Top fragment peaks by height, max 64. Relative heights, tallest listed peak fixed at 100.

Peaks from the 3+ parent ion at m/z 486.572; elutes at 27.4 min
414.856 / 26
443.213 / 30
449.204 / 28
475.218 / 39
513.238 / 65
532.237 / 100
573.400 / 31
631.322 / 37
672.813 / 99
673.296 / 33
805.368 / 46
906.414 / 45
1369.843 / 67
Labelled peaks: y5 (475.218); y7 (631.322); y8 (805.368); y9 (906.414); y13++ (672.813); y10-H2O++ (513.238)
Sequence: LPGFHTC[Propionamide]VGGGGER
How sure: weak
Precursor neutral mass: 1456.694 Da

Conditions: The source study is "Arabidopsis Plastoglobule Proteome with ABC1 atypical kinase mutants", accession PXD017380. Taxonomy: Arabidopsis thaliana. For digestion, trypsin was used. The spectra were recorded on Q Exactive.